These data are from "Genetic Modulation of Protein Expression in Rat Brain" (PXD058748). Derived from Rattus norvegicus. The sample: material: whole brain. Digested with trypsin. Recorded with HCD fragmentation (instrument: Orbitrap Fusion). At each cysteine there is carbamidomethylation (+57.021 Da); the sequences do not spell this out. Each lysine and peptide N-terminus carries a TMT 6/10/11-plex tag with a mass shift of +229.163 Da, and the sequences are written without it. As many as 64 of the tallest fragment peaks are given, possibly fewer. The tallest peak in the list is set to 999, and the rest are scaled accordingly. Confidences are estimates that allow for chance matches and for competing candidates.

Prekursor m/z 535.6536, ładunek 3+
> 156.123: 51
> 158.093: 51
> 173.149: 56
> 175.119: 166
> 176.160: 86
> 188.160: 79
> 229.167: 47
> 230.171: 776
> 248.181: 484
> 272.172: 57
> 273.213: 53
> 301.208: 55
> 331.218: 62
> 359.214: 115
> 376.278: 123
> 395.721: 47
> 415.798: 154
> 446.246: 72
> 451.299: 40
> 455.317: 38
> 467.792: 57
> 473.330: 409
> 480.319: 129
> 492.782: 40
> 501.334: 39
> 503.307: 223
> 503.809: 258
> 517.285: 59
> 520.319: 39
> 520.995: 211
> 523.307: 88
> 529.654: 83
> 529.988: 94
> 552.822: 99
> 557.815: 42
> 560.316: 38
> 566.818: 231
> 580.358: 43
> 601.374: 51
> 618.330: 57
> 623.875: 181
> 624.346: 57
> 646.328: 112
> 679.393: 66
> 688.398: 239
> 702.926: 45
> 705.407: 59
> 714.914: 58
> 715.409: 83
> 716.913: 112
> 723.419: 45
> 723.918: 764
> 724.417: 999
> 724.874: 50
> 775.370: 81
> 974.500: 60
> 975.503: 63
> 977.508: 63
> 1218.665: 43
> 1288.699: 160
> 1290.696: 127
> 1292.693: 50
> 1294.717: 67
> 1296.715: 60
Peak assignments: whole tag (230.171), y2 (473.330), b6^2 (566.818), y7^2 (623.875), y3^2 (415.798), y4^2 (480.319), y1 (376.278), b1 (359.214), b4 (646.328), p-H2O^3 iso1 (529.988), p-H2O^3 (529.654), b5 (775.370), b2 (446.246), a1 (331.218), b3 (517.285), a4 (618.330), y6^2 (580.358), b6-H2O^2 (557.815), y2-H2O (455.317)
Top candidate: ESAEEKPK (confident, 99%)
Modifications: only the fixed ones | Formula: C62[13C]12H124N13[15N]3O22 | Precursor error: -0.0 ppm | Share of listed intensity explained: 33% | Backbone bonds with an ion: 7 of 7 | Protein's organism: Rattus norvegicus